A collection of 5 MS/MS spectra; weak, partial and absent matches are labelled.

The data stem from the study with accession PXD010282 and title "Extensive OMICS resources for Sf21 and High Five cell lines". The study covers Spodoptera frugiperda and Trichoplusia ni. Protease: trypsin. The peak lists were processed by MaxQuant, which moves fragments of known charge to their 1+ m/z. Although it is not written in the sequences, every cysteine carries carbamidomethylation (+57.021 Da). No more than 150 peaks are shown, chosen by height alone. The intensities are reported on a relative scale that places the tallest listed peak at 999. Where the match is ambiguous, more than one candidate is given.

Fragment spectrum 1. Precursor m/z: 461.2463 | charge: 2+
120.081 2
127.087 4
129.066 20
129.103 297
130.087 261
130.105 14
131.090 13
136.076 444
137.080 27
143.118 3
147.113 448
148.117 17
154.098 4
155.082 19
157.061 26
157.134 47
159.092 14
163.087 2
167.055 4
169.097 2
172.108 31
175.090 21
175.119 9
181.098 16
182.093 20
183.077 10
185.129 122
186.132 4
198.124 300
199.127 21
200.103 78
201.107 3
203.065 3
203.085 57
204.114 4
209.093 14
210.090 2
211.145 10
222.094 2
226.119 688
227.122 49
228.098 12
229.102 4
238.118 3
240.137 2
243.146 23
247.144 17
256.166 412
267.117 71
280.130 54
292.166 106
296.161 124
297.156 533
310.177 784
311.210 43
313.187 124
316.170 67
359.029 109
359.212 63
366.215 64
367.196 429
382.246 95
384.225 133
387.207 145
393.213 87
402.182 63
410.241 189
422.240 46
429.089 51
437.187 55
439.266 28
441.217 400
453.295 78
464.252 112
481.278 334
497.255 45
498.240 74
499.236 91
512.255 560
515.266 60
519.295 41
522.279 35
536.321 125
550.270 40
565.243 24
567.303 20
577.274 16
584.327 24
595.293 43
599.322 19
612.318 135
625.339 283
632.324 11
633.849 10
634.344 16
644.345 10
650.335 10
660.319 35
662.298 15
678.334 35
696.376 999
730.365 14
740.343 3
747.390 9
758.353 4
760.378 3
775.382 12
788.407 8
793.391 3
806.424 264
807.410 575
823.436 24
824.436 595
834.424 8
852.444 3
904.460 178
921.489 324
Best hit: PQAIAMYK (confidence 0.99)
Modified residues: none; Calculated mass: 920.4790 Da; Precursor error: -1.0 ppm; Measured neutral mass: 920.478 Da; Order not fixed by the main ion series: none
Peak assignments: 129.103 y1-H2O, 130.087 y1-NH3, 130.105 y1-H2O M+1, 131.090 y1-NH3 M+1, 136.076 imm Y, 137.080 imm Y M+1, 147.113 y1, 148.117 y1 M+1, 157.134 internal AI-CO, 172.108 internal QA-CO, 175.090 internal AM-CO, 185.129 internal AI, 186.132 internal AI M+1, 198.124 a2, 199.127 a2 M+1, 200.103 internal QA, 201.107 internal QA M+1, 203.085 internal AM, 209.093 b2-NH3, 226.119 b2, 227.122 b2 M+1, 256.166 internal AIA, 280.130 b3-NH3, 292.166 y2-H2O, 297.156 b3, 310.177 y2, 313.187 internal QAI, 316.170 internal IAM, 382.246 a4, 384.225 internal QAIA, 387.207 internal AIAM, 393.213 b4-NH3, 410.241 b4, 441.217 y3, 464.252 b5-NH3, 481.278 b5, 512.255 y4, 584.327 a6, 595.293 b6-NH3, 612.318 b6, 625.339 y5, 696.376 y6, 747.390 a7, 758.353 b7-NH3, 775.382 b7, 807.410 y7-NH3, 824.436 y7, 921.489 p

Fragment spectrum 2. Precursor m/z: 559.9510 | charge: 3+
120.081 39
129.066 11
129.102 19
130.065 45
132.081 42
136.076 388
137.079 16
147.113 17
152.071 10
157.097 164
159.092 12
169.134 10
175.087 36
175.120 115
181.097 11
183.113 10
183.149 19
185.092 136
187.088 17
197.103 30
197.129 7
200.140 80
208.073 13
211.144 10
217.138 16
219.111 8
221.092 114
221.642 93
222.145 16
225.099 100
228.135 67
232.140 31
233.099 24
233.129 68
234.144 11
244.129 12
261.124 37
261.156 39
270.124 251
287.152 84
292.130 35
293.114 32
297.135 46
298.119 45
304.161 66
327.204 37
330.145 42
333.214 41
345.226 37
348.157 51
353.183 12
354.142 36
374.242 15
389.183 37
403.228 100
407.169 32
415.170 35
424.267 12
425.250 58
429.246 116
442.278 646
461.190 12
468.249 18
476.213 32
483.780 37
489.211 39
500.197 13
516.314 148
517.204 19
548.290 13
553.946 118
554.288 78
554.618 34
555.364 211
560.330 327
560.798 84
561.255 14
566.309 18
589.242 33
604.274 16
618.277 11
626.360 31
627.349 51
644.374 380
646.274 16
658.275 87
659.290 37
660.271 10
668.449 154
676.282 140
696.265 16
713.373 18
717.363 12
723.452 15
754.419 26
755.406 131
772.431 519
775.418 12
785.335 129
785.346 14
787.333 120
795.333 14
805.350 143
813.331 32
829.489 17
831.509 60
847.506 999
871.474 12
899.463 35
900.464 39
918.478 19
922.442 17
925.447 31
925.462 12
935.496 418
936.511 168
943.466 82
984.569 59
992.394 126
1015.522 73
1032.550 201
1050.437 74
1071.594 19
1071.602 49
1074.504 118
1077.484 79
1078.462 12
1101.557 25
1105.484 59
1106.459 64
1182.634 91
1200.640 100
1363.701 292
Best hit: QWYESH(ox)YLLPLGR (confidence 0.35)
Measured neutral mass: 1676.831 Da
Peak assignments: 136.076 imm Y, 137.079 imm Y M+1, 159.092 imm W, 175.120 y1, 221.642 y4++, 222.145 y4++ M+1, 232.140 y2, 287.152 a2, 297.135 b2-H2O, 298.119 b2-NH3, 345.226 y3, 415.170 b6-H2O++, 424.267 y4-H2O, 425.250 y4-NH3, 442.278 y4, 461.190 b3-NH3, 553.946 p-H2O+++, 555.364 y5, 589.242 b4-H2O, 668.449 y6, 676.282 b5-H2O, 831.509 y7, 984.569 y8, 992.394 b7-H2O, 1071.594 y9, 1105.484 b8-H2O, 1106.459 b8-NH3, 1182.634 y10-H2O, 1200.640 y10, 1363.701 y11

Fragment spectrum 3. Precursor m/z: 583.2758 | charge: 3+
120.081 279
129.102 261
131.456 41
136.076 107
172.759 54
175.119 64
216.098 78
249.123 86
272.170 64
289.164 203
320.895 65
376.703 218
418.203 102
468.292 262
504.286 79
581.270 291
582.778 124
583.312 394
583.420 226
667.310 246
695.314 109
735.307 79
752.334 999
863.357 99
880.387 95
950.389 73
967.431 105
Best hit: FEKN(deam)FISQGNYENR as its M+1 isotope (confidence 0.90)
Modified residues: deamidation on N4; Calculated mass: 1745.8009 Da; Measured neutral mass: 1746.806 Da (M+1 peak); Order not fixed by the main ion series: F1-F5
Peak assignments: 120.081 imm F, 136.076 imm Y, 175.119 y1, 216.098 internal SQ, 249.123 a2, 289.164 y2, 418.203 y3, 504.286 internal KN(deam)FI, 581.270 y4, 667.310 b5, 695.314 y5, 735.307 y6-NH3, 752.334 y6, 863.357 y7-NH3, 880.387 y7, 950.389 y8-NH3, 967.431 y8

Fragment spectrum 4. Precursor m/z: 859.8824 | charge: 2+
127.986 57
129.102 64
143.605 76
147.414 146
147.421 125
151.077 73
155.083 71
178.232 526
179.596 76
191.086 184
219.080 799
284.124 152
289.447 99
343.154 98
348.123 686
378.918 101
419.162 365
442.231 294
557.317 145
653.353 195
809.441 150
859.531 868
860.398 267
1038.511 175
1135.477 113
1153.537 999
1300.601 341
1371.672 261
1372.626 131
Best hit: M(ox)AEAFN(deam)GGDGVTYELK (confidence 0.85)
Modified residues: oxidation on M1 and deamidation on N6; Calculated mass: 1717.7505 Da; Precursor error: -0.2 ppm; Protein: Zinc finger protein 525-like (LOC113498684, A0A7E5W1U1); Measured neutral mass: 1717.750 Da; Order not fixed by the main ion series: M1-A2, G7-D9, G10-V11, T12-K16
Peak assignments: 129.102 y1-H2O, 155.083 b2-CH4SO, 191.086 a2, 219.080 b2, 284.124 b3-CH4SO, 348.123 b3, 419.162 b4, 653.353 y5, 809.441 y7, 1038.511 y10, 1153.537 y11, 1300.601 y12

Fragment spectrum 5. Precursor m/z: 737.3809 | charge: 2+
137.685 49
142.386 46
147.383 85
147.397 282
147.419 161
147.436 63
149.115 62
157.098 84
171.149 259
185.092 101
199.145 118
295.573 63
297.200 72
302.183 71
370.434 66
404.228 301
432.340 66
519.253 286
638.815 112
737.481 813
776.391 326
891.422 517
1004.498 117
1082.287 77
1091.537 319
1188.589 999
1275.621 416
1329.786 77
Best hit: VVSPSLDTGVN(deam)QTR (confidence 0.98)
Modified residues: deamidation on N11; Calculated mass: 1472.7471 Da; Precursor error: +0.1 ppm; Protein: Thyroid receptor-interacting protein 11-like isoform X1 (LOC113505488, A0A7E5WV30); Measured neutral mass: 1472.747 Da; Order not fixed by the main ion series: T8-V10, Q12-R14
Peak assignments: 157.098 internal GV, 171.149 a2, 185.092 internal SP, 199.145 b2, 404.228 y3, 519.253 y4, 776.391 y7, 891.422 y8, 1004.498 y9, 1091.537 y10, 1188.589 y11, 1275.621 y12